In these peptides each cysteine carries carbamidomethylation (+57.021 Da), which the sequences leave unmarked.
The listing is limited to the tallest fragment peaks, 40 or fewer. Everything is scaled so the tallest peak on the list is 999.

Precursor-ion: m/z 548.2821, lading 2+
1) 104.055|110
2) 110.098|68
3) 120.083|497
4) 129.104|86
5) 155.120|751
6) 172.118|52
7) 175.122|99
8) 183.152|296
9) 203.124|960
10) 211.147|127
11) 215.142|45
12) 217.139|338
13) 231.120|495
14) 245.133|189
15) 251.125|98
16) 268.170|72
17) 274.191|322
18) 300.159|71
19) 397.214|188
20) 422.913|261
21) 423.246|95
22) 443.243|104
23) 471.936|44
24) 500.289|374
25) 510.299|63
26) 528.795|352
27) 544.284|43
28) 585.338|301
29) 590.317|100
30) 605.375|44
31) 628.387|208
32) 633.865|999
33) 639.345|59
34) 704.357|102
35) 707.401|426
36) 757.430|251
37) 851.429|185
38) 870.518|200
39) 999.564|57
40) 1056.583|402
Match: MLFNFGPNR - secure, 98%
PTMs: none
Calculated mass: 1094.5331 Da
Error: +15.1 ppm
Share of listed intensity explained: 18%
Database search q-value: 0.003
Protein: DUF3899 domain-containing protein (BTBSAS_40121, A0A1D2KE01)
Location: 66-74
Ions assigned:
1) 104.055|110 immonium M
2) 110.098|68 unassigned
3) 120.083|497 immonium F
4) 129.104|86 unassigned
5) 155.120|751 unassigned
6) 172.118|52 unassigned
7) 175.122|99 y1
8) 183.152|296 unassigned
9) 203.124|960 unassigned
10) 211.147|127 unassigned
11) 215.142|45 unassigned
12) 217.139|338 a2
13) 231.120|495 unassigned
14) 245.133|189 b2
15) 251.125|98 unassigned
16) 268.170|72 unassigned
17) 274.191|322 unassigned
18) 300.159|71 unassigned
19) 397.214|188 unassigned
20) 422.913|261 unassigned
21) 423.246|95 unassigned
22) 443.243|104 y4
23) 471.936|44 unassigned
24) 500.289|374 unassigned
25) 510.299|63 unassigned
26) 528.795|352 unassigned
27) 544.284|43 unassigned
28) 585.338|301 unassigned
29) 590.317|100 y5
30) 605.375|44 unassigned
31) 628.387|208 unassigned
32) 633.865|999 unassigned
33) 639.345|59 unassigned
34) 704.357|102 y6
35) 707.401|426 unassigned
36) 757.430|251 unassigned
37) 851.429|185 y7
38) 870.518|200 unassigned
39) 999.564|57 unassigned
40) 1056.583|402 unassigned
Likely interfering peptide: VMFPLGEIEKPEVR/3 at m/z 548.64, with b2 at 231.120; y2 at 274.191; y4 at 500.289; y5 at 628.387; y6 at 757.430; y7 at 870.518; y8 at 999.564; y9 at 1056.583

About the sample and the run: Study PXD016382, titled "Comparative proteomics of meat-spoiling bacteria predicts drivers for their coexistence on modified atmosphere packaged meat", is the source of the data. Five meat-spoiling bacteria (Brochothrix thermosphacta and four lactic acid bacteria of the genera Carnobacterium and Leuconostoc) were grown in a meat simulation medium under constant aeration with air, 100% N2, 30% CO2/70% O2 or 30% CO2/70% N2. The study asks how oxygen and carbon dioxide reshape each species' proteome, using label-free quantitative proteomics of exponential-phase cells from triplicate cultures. Recorded for this sample: material: bacterial cells; medium: meat simulation medium; time: exponential growth phase. The digest was prepared with trypsin. Tandem mass spectra were obtained on Q Exactive HF-X by means of HCD fragmentation.